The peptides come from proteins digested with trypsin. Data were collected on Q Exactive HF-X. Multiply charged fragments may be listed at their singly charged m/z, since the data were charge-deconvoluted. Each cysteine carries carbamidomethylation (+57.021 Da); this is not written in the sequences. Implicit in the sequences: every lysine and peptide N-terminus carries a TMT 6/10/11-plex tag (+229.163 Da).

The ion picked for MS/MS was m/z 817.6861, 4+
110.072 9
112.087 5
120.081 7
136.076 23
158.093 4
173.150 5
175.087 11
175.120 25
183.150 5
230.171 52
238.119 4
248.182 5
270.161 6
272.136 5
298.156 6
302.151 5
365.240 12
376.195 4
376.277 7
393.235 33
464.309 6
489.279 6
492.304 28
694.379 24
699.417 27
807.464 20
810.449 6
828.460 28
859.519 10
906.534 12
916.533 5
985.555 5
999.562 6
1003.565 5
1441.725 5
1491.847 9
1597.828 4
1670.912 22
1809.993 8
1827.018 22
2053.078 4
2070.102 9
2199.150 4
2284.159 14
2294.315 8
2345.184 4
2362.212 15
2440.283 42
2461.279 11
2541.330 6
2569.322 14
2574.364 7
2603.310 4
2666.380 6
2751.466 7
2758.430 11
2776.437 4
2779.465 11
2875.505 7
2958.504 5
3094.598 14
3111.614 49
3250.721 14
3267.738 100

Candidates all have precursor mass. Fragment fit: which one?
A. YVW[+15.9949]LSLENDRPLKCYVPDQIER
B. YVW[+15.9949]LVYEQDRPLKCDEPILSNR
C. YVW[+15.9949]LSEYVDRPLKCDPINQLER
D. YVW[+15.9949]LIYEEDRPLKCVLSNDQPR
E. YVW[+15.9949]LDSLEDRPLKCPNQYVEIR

Result: B, YVW[+15.9949]LVYEQDRPLKCDEPILSNR. Matched fragment ions of the b and y series: 9 for A, 25 for B, 9 for C, 10 for D and 9 for E.

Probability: 90%
Peak assignments: 112.087 -> imm. R-NH3, 136.076 -> imm. Y, 158.093 -> y1-NH3, 175.120 -> y1, 230.171 -> tag ion, 272.136 -> y2-NH3, 302.151 -> VW[+15.9949] internal, 365.240 -> a1, 376.195 -> y3, 393.235 -> b1, 464.309 -> a2, 489.279 -> y4, 492.304 -> b2, 694.379 -> b3, 699.417 -> y6, 807.464 -> b4, 810.449 -> y7-H2O, 828.460 -> y7, 906.534 -> b5, 1441.725 -> b9, 1597.828 -> b10, 1670.912 -> y12, 1809.993 -> y13-NH3, 1827.018 -> y13, 2053.078 -> y15-NH3, 2070.102 -> y15, 2199.150 -> y16, 2345.184 -> y17-NH3, 2362.212 -> y17, 2440.283 -> b15, 2461.279 -> y18, 2541.330 -> a16, 2569.322 -> b16, 2574.364 -> y19, 2666.380 -> b17, 2751.466 -> a18, 2758.430 -> y20-H2O, 2776.437 -> y20, 2779.465 -> b18, 2875.505 -> y21, 3267.738 -> precursor